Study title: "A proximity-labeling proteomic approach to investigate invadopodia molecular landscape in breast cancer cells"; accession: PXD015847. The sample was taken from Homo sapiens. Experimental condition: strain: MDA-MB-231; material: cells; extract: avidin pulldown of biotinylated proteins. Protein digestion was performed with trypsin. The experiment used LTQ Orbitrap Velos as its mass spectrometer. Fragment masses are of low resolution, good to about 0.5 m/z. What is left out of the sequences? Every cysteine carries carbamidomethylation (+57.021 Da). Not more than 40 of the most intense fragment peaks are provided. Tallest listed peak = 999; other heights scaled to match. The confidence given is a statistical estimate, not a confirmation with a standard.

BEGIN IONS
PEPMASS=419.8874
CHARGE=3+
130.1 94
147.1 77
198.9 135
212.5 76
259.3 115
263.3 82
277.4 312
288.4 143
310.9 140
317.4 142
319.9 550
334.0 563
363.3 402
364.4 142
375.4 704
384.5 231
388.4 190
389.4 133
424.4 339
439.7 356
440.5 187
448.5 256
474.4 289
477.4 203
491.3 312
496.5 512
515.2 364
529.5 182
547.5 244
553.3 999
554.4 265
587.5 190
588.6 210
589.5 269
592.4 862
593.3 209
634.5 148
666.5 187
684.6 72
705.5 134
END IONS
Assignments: b4 553.3, y5 592.4, b6-H2O++ 375.4, b5++ 334.0, y3 363.3, b3 424.4, b4++ 277.4, y4 491.3, b4 M+1 554.4, b7++ 448.5, b9-H2O++ 547.5, b6++ 384.5, y5 M+1 593.3, y8-H2O++ 477.4, b5 666.5, y3 M+1 364.4, y6 705.5, a2 259.3, y1 147.1, b3++ 212.5
Peptide matches:
1. [+26.0157]-IFHELTQTDK | 0.80
Precursor neutral mass: 1256.640 Da